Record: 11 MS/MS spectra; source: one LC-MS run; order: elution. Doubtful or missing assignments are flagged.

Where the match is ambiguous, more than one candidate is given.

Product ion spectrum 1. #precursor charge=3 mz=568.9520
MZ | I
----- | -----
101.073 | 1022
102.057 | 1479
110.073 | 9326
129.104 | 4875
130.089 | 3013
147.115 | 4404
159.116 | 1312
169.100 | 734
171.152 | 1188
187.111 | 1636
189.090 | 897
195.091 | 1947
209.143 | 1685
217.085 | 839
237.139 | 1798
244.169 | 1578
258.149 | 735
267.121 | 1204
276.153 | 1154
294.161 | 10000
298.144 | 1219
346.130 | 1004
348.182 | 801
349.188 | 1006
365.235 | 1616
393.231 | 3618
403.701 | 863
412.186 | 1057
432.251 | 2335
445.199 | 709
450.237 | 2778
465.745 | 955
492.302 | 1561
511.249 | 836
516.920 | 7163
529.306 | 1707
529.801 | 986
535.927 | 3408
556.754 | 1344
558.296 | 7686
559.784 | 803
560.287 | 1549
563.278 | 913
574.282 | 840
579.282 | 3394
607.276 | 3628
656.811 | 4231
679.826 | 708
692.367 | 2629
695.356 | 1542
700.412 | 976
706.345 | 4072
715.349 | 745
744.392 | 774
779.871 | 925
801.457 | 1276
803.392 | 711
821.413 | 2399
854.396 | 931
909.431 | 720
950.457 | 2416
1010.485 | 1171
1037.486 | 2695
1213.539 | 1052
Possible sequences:
- VGHVVTC[Carbamidomethyl]EQHPNAEK (confident)
Share of listed intensity explained: 68%
Identified fragments: 147.115 -> y1 +K, 558.296 -> y5, 695.356 -> y6 +H, 348.182 -> y6++, 556.754 -> y9++ +C[Carbamidomethyl]EQ, 1213.539 -> y10 +T, 607.276 -> y10++, 656.811 -> y11++ +V, 706.345 -> y12++ +V, 516.920 -> y13+++ +H, 803.392 -> y14++ +G, 535.927 -> y14+++, 294.161 -> b3 +VGH, 393.231 -> b4 +V, 492.302 -> b5 +V, 1010.485 -> b9, 574.282 -> b10++ +H, 679.826 -> b12++ +PN, 715.349 -> b13++ +A, 779.871 -> b14++ +E, 130.089 -> y1-NH3, 258.149 -> y2-H2O, 403.701 -> y7-NH3++, 276.153 -> b3-H2O, 129.104 -> a2, 365.235 -> a4, 563.278 -> prec-NH3+++, 195.091 -> internal-GH, 209.143 -> internal-HV-CO, 237.139 -> internal-HV, 412.186 -> internal-PNAE, 101.073 -> Q immonium, 102.057 -> E immonium, 110.073 -> H immonium

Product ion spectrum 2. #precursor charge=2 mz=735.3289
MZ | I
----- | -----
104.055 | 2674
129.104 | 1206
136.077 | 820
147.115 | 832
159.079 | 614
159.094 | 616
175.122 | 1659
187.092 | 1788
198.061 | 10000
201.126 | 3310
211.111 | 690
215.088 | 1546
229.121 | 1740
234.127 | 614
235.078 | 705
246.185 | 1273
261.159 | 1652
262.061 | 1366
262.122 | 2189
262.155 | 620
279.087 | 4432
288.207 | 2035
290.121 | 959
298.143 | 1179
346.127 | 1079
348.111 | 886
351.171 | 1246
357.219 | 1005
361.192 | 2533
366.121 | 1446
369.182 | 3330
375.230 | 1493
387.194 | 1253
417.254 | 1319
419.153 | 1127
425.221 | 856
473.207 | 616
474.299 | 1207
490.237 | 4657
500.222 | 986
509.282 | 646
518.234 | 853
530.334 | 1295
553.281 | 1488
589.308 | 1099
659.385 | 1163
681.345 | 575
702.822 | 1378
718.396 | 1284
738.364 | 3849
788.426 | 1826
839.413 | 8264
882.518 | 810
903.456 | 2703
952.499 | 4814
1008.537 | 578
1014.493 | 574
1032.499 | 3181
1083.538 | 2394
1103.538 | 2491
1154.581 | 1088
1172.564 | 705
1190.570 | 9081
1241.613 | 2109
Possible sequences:
- MM[Oxidation]SAEDEEIELR with an M+1 precursor (fairly confident)
- M[Oxidation]MSAEDEEIELR with an M+1 precursor (doubtful)
The peaks do not settle the modification site.
Share of listed intensity explained: 32%
Identified fragments (best match): 175.122 -> y1 +R, 288.207 -> y2 +L, 417.254 -> y3 +E, 530.334 -> y4 +I, 659.385 -> y5 +E, 788.426 -> y6 +E, 903.456 -> y7 +D, 1032.499 -> y8 +E, 1103.538 -> y9 +A, 1190.570 -> y10 +S, 279.087 -> b2 +MM[Oxidation], 366.121 -> b3 +S, 1014.493 -> y8-H2O, 1172.564 -> y10-H2O, 215.088 -> b2-CH4SO, 348.111 -> b3-H2O, 104.055 -> M immonium

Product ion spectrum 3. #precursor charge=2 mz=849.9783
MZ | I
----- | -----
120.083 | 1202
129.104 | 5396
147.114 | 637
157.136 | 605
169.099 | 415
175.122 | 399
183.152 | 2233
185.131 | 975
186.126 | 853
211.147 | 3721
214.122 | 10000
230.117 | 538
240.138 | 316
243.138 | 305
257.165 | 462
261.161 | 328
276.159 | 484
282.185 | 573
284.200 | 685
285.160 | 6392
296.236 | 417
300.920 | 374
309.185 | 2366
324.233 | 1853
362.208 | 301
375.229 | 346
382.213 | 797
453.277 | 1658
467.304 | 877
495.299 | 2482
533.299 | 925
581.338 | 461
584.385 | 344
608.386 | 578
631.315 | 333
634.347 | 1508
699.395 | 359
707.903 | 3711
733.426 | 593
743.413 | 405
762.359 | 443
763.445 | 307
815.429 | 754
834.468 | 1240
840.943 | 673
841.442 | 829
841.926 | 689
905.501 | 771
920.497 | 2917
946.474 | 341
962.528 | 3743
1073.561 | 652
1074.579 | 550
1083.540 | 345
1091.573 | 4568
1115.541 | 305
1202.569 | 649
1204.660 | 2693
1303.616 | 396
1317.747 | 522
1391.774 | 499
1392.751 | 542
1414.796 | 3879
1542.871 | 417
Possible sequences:
- [Carbamidomethyl]-VGAPLIEGATVTGTVEK (leaning)
Identified fragments: 147.114 -> y1 +K, 276.159 -> y2 +E, 375.229 -> y3 +V, 533.299 -> y5 +GT, 634.347 -> y6 +T, 733.426 -> y7 +V, 834.468 -> y8 +T, 905.501 -> y9 +A, 962.528 -> y10 +G, 1091.573 -> y11 +E, 1204.660 -> y12 +I, 1317.747 -> y13 +L, 1414.796 -> y14 +P, 707.903 -> y14++, 1542.871 -> y16 +GA, 214.122 -> b2 +[Carbamidomethyl]-VG, 285.160 -> b3 +A, 382.213 -> b4 +P, 495.299 -> b5 +L, 608.386 -> b6 +I, 1073.561 -> y11-H2O, 699.395 -> y14-NH3++, 129.104 -> a1, 186.126 -> a2, 257.165 -> a3, 467.304 -> a5, 169.099 -> internal-AP, 183.152 -> internal-PL-CO, 211.147 -> internal-PL, 230.117 -> internal-GAT, 243.138 -> internal-IE, 282.185 -> internal-APL, 324.233 -> internal-PLI, 453.277 -> internal-PLIE, 581.338 -> internal-PLIEGA

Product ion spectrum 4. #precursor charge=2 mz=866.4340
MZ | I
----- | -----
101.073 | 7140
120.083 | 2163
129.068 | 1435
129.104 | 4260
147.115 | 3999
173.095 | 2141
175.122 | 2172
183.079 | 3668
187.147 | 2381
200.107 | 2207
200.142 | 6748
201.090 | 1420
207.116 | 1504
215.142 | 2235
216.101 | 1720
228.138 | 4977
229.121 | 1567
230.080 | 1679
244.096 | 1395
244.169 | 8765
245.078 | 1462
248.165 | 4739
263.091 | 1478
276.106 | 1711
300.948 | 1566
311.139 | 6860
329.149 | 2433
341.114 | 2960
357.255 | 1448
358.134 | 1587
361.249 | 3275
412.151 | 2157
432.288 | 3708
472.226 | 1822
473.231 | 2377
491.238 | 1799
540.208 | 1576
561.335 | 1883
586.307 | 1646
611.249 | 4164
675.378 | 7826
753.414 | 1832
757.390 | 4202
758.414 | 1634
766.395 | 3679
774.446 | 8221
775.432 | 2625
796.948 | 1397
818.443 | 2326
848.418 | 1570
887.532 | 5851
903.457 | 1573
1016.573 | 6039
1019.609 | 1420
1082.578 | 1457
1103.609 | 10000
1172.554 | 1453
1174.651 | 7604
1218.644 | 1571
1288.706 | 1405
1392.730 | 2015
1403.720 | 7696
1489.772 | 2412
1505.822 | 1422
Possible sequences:
- EAQN[Deamidated]NASEIVNEALTK (fairly confident)
- EAQNN[Deamidated]ASEIVNEALTK (doubtful)
The peaks do not settle the modification site.
Share of listed intensity explained: 62%
Identified fragments (best match): 147.115 -> y1 +K, 248.165 -> y2 +T, 361.249 -> y3 +L, 432.288 -> y4 +A, 561.335 -> y5 +E, 675.378 -> y6 +N, 774.446 -> y7 +V, 887.532 -> y8 +I, 1016.573 -> y9 +E, 1103.609 -> y10 +S, 1174.651 -> y11 +A, 1288.706 -> y12 +N, 1403.720 -> y13 +N[Deamidated], 766.395 -> y14++ +Q, 201.090 -> b2 +EA, 329.149 -> b3 +Q, 129.104 -> y1-H2O, 757.390 -> y14-H2O++, 183.079 -> b2-H2O, 311.139 -> b3-H2O, 540.208 -> b5-H2O, 611.249 -> b6-H2O, 173.095 -> a2, 187.147 -> internal-LT-CO, 200.107 -> internal-AQ, 215.142 -> internal-LT, 216.101 -> internal-QN[Deamidated]-CO, 230.080 -> internal-N[Deamidated]N, 244.096 -> internal-QN[Deamidated], 101.073 -> Q immonium

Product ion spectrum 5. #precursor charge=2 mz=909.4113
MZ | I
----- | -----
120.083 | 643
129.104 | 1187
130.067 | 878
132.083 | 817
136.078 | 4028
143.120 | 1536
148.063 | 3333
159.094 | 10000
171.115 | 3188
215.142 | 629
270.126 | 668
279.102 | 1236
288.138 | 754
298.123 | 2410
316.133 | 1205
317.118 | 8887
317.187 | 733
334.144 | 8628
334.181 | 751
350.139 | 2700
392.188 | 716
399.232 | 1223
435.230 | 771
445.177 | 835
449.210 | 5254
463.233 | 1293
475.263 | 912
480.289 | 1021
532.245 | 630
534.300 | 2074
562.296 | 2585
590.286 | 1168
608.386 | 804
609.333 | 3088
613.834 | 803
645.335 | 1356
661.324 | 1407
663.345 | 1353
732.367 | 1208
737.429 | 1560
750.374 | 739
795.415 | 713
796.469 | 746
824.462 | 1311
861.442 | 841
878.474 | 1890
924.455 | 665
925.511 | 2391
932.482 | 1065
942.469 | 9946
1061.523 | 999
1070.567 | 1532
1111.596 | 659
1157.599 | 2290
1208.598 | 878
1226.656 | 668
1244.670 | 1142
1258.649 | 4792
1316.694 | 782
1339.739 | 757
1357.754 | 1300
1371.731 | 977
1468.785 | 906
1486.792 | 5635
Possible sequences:
- EMSDFFEATVAN[Deamidated]GAEAK (fairly confident)
Share of listed intensity explained: 6%
Identified fragments: 590.286 -> y6, 661.324 -> y7 +A, 861.442 -> y9 +TV, 932.482 -> y10 +A, 1061.523 -> y11 +E, 1208.598 -> y12 +F, 129.104 -> y1-H2O, 120.083 -> F immonium

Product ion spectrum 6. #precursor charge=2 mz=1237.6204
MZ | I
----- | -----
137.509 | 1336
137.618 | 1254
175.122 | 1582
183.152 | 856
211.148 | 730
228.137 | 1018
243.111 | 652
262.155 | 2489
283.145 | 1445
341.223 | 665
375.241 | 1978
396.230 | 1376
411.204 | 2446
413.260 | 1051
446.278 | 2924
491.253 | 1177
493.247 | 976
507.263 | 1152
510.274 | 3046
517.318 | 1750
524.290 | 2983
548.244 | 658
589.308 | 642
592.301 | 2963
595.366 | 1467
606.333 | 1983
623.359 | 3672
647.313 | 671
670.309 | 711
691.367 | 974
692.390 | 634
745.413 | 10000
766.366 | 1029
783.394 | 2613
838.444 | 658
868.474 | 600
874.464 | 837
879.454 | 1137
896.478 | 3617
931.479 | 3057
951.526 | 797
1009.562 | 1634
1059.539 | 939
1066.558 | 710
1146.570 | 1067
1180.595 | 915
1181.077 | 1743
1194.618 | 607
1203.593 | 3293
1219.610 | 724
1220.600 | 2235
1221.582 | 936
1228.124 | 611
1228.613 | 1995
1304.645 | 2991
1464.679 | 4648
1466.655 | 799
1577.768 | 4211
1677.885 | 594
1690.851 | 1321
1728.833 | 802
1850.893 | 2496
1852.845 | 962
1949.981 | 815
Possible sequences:
- LPANQVC[Carbamidomethyl]ILC[Carbamidomethyl]TGSQGEPMAALSR with an M+1 precursor (confident)
Share of listed intensity explained: 76%
Identified fragments: 175.122 -> y1 +R, 262.155 -> y2 +S, 375.241 -> y3 +L, 446.278 -> y4 +A, 517.318 -> y5 +A, 745.413 -> y7 +PM, 874.464 -> y8 +E, 931.479 -> y9 +G, 1059.539 -> y10 +Q, 1146.570 -> y11 +S, 1203.593 -> y12 +G, 1304.645 -> y13 +T, 1464.679 -> y14 +C[Carbamidomethyl], 1577.768 -> y15 +L, 1690.851 -> y16 +I, 1850.893 -> y17 +C[Carbamidomethyl], 211.148 -> b2 +LP, 396.230 -> b4 +AN, 524.290 -> b5 +Q, 623.359 -> b6 +V, 783.394 -> b7 +C[Carbamidomethyl], 896.478 -> b8 +I, 1009.562 -> b9 +L, 1728.833 -> b16, 507.263 -> b5-NH3, 606.333 -> b6-NH3, 766.366 -> b7-NH3, 879.454 -> b8-NH3, 183.152 -> a2, 595.366 -> a6, 1228.124 -> prec-H2O++, 1228.613 -> prec-NH3++, 228.137 -> internal-QV, 243.111 -> internal-NQ, 283.145 -> internal-PAN, 411.204 -> internal-PANQ, 510.274 -> internal-PANQV, 670.309 -> internal-PANQVC[Carbamidomethyl]

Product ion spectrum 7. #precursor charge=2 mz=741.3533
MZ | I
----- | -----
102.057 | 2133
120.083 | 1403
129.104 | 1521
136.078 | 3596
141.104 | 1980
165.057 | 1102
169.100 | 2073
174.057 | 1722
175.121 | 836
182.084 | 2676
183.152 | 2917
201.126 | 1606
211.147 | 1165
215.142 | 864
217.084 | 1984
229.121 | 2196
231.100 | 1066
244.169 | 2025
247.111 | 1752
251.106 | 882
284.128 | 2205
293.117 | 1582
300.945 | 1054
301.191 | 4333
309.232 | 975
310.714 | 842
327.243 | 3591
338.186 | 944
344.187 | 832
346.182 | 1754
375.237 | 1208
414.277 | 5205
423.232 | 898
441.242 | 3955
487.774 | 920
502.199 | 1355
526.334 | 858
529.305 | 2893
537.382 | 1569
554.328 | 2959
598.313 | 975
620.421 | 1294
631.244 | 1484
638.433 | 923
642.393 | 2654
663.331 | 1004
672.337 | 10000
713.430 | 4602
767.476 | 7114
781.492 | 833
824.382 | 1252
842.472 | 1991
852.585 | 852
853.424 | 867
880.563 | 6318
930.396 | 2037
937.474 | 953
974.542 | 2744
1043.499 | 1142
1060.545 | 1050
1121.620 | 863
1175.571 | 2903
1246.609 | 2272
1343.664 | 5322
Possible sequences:
- IDEEISHIFSEY (tentative)
Identified fragments: 182.084 -> y1 +Y, 229.121 -> b2 +ID, 824.382 -> b7, 937.474 -> b8 +I, 293.117 -> y2-H2O, 201.126 -> a2, 120.083 -> F immonium, 136.078 -> Y immonium

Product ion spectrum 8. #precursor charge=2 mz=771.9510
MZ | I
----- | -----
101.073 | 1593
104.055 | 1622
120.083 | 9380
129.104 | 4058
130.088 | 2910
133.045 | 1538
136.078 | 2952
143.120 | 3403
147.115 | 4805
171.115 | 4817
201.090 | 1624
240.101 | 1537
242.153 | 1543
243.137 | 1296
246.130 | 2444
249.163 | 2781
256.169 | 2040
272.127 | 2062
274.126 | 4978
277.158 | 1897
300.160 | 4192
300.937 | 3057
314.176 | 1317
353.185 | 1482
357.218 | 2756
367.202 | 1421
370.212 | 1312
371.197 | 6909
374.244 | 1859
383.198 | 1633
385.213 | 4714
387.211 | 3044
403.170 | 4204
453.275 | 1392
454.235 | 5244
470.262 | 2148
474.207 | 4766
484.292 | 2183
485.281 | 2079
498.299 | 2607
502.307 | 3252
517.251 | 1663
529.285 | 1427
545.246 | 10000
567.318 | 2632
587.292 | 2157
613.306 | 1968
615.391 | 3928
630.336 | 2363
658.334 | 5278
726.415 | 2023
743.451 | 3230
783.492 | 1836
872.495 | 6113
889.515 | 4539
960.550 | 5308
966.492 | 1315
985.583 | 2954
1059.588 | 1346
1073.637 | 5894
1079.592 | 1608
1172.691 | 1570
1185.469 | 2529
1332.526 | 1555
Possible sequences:
- AVEAVLASIQETLAK (leaning)
Identified fragments: 147.115 -> y1 +K, 889.515 -> y8, 960.550 -> y9 +A, 1073.637 -> y10 +L, 171.115 -> b2 +AV, 300.160 -> b3 +E, 371.197 -> b4 +A, 129.104 -> y1-H2O, 130.088 -> y1-NH3, 353.185 -> b4-H2O, 143.120 -> a2, 101.073 -> Q immonium

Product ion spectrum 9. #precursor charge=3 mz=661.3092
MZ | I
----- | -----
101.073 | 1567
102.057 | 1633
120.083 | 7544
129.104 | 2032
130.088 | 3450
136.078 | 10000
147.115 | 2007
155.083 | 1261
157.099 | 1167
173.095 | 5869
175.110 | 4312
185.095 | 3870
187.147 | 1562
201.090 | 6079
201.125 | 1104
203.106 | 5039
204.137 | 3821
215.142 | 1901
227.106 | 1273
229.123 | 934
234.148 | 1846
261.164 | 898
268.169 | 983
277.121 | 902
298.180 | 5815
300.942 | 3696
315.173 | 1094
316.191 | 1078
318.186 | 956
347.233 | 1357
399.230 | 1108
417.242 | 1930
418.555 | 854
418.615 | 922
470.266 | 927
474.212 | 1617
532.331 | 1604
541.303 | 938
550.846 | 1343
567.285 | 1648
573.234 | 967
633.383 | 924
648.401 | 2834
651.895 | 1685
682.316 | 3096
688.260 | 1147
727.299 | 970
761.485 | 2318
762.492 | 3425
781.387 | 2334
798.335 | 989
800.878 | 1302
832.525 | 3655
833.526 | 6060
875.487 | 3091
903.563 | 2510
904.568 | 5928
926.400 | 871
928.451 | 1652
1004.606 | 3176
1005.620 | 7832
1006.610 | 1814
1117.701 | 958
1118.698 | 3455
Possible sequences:
- AEYPELAQQFVDSFEGK and an aluminium ion in place of three protons (+23.958 Da), position not fixed by the fragments (fairly confident)
Identified fragments: 147.115 -> y1 +K, 204.137 -> y2 +G, 567.285 -> y5 +SFE, 682.316 -> y6 +D, 781.387 -> y7 +V, 928.451 -> y8 +F, 201.090 -> b2 +AE, 727.299 -> b6, 798.335 -> b7 +A, 926.400 -> b8 +Q, 129.104 -> y1-H2O, 130.088 -> y1-NH3, 315.173 -> y3-H2O, 800.878 -> y14-H2O++, 173.095 -> a2, 101.073 -> Q immonium, 102.057 -> E immonium, 120.083 -> F immonium, 136.078 -> Y immonium

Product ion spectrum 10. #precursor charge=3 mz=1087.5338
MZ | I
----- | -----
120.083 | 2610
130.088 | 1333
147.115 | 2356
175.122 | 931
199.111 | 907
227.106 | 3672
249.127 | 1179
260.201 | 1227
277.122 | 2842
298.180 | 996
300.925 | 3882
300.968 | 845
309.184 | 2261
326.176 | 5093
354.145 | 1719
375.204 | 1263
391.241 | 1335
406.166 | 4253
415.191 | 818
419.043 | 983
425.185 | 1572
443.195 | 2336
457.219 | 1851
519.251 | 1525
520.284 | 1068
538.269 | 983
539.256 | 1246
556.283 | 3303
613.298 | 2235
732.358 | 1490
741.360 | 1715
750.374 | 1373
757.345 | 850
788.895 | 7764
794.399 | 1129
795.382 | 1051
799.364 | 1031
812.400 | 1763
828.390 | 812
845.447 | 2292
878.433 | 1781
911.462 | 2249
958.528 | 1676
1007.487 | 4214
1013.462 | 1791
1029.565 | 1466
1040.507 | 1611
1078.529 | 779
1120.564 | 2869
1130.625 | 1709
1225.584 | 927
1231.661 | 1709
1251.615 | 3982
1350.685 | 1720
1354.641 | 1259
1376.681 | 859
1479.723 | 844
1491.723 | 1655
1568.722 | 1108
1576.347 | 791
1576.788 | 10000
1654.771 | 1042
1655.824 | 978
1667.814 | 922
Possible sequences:
- ENQALGQAVENAEVDVP[Oxidation]EVMIEQETEMLK with an M+1 precursor (confident)
Share of listed intensity explained: 42%
Identified fragments: 147.115 -> y1 +K, 260.201 -> y2 +L, 391.241 -> y3 +M, 520.284 -> y4 +E, 750.374 -> y6 +ET, 878.433 -> y7 +Q, 1007.487 -> y8 +E, 1120.564 -> y9 +I, 1251.615 -> y10 +M, 1350.685 -> y11 +V, 1479.723 -> y12 +E, 443.195 -> b4, 556.283 -> b5 +L, 613.298 -> b6 +G, 741.360 -> b7 +Q, 812.400 -> b8 +A, 911.462 -> b9 +V, 1040.507 -> b10 +E, 1225.584 -> b12 +NA, 1354.641 -> b13 +E, 1568.722 -> b15 +VD, 1667.814 -> b16 +V, 130.088 -> y1-NH3, 732.358 -> y6-H2O, 354.145 -> b3-H2O, 425.185 -> b4-H2O, 538.269 -> b5-H2O, 539.256 -> b5-NH3, 794.399 -> b8-H2O, 795.382 -> b8-NH3

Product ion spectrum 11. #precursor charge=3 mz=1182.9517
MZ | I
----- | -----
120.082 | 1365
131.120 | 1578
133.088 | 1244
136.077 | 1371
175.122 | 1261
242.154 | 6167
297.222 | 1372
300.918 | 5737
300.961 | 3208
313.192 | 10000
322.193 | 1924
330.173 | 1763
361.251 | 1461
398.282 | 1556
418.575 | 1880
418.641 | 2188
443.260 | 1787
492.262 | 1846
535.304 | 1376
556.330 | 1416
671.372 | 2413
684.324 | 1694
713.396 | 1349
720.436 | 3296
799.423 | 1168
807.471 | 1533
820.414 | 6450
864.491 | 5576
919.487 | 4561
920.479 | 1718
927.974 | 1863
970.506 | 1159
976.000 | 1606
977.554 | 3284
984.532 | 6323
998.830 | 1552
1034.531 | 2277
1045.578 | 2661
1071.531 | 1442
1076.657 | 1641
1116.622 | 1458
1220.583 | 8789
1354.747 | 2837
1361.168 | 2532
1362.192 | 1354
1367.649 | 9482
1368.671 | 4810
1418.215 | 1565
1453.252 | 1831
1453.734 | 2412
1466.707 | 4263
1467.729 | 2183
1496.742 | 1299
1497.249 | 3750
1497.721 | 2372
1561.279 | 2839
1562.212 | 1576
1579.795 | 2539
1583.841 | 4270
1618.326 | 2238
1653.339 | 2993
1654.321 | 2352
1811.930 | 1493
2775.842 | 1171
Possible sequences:
- IQAITDALATELRNDENVLVFGEDVGNNGGVFR (fairly confident)
Share of listed intensity explained: 48%
Identified fragments: 175.122 -> y1 +R, 322.193 -> y2 +F, 535.304 -> y5 +GGV, 820.414 -> y8 +GNN, 919.487 -> y9 +V, 1034.531 -> y10 +D, 1220.583 -> y12 +GE, 1367.649 -> y13 +F, 684.324 -> y13++, 1466.707 -> y14 +V, 1579.795 -> y15 +L, 1361.168 -> y25++, 1453.252 -> y27++ +AL, 1561.279 -> y29++ +TD, 1653.339 -> y31++ +AI, 242.154 -> b2 +IQ, 313.192 -> b3 +A, 713.396 -> b7, 984.532 -> b18++, 976.000 -> b18-NH3++, 1497.721 -> b28-H2O++, 120.082 -> F immonium

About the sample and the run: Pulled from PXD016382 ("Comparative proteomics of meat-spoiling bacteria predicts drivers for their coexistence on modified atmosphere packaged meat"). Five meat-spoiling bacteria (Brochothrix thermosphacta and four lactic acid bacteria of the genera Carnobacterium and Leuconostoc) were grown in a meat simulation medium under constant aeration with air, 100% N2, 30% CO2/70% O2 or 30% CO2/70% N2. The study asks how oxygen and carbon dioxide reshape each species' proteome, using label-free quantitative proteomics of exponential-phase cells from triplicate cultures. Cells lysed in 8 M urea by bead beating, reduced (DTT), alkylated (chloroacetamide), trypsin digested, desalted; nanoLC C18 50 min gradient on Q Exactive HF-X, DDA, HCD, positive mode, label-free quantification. Sample details: material: bacterial cells; medium: meat simulation medium; time: exponential growth phase. Peptides were produced with trypsin as the protease. The mass spectrometer used was Q Exactive HF-X, with HCD as the fragmentation method.